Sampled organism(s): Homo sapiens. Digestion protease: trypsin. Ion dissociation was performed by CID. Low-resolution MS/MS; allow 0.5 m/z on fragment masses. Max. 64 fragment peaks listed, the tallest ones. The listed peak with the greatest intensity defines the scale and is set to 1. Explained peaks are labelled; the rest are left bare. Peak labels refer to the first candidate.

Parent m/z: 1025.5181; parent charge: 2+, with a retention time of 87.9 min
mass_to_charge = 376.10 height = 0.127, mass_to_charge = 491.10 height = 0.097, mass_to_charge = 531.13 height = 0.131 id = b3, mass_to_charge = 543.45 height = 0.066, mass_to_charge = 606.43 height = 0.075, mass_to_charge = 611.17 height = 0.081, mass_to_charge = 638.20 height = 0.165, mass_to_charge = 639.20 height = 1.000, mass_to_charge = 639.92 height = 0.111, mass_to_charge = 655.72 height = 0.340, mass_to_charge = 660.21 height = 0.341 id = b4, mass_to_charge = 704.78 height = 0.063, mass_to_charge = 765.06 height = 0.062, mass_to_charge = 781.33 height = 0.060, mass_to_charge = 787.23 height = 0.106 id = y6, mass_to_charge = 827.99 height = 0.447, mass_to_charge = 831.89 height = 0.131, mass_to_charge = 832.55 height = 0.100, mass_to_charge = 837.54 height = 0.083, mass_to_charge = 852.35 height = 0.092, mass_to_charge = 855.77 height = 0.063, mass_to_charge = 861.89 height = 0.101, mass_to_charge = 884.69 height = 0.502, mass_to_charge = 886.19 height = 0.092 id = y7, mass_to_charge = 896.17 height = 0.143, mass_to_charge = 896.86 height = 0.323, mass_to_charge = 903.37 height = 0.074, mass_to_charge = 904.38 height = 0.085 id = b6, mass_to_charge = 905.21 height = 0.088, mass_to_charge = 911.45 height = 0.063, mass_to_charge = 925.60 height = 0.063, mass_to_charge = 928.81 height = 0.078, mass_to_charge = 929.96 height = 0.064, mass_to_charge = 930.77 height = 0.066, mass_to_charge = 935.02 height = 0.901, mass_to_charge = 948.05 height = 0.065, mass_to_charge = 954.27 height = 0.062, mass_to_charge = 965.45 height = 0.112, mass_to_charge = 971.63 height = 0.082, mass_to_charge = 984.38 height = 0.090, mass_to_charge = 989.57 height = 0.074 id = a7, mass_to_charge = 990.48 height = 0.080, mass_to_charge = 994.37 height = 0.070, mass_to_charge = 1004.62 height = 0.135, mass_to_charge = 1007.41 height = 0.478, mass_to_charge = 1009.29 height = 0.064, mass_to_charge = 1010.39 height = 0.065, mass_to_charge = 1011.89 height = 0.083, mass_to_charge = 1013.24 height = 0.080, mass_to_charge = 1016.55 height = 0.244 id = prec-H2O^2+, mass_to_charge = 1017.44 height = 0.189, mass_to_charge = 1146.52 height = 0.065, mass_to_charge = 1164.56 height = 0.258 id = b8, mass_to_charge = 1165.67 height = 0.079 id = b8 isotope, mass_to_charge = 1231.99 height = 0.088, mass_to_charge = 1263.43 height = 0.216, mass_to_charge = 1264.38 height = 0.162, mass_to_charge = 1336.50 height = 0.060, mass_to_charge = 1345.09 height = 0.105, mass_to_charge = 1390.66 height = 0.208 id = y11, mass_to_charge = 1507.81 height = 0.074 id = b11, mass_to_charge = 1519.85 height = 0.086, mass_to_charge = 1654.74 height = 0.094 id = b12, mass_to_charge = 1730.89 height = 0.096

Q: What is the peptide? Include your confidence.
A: (+229.16)-ETAEPFLFVDEFLTY
Probability correct: 99%
Other possibilities: none

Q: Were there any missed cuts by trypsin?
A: No missed sites.

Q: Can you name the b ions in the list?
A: b3, b4, b6, b8, b11 and b12.

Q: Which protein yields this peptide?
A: 1-phosphatidylinositol 4,5-bisphosphate phosphodiesterase gamma-2 (PLCG2, P16885), residues 279 to 293.

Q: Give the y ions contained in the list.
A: y6, y7 and y11.